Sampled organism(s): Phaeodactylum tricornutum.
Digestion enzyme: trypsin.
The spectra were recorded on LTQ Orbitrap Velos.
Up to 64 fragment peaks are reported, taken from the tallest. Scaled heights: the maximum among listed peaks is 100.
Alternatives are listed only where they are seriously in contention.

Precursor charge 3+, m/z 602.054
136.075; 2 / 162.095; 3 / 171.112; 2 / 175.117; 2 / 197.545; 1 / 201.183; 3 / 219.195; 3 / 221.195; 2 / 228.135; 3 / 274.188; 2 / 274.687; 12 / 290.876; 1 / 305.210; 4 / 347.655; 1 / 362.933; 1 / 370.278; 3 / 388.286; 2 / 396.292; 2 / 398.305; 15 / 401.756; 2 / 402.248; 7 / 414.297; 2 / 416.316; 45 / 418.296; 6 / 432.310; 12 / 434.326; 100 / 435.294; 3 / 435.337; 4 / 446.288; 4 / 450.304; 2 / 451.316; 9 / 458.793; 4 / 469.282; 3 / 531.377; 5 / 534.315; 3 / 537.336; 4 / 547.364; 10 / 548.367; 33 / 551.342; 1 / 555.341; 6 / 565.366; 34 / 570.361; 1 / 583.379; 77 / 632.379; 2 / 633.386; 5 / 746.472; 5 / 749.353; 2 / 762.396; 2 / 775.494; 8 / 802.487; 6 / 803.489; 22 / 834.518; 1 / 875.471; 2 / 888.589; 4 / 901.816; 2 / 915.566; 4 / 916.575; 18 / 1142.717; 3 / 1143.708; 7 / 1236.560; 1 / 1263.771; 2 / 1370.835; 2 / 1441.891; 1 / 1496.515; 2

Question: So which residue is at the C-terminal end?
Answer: Lysine [K].

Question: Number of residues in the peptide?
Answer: The peptide has 12 residues.

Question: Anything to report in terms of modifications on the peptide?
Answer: Yes, the peptide carries an iTRAQ 8-plex tag on the N-terminus and an iTRAQ 8-plex tag on K12.

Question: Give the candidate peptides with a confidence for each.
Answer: [iTRAQ8plex]-QTVLGLIGGLPK[iTRAQ8plex]
Probability: 99%
Lower-ranked matches: none

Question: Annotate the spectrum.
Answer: y1 (451.316), y2 (548.367), y2 2+ (274.687), y5 (775.494), y6 (888.589), b2 (534.315), b3 (633.386), b4 (746.472), b5 (803.489), b6 (916.575), b9 (1143.708), int(IGG) (228.135), intact tag (305.210)

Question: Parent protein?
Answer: Uncharacterized protein (PTTT1_LOCUS260, A0A8J9WZ15), residues 188 to 199.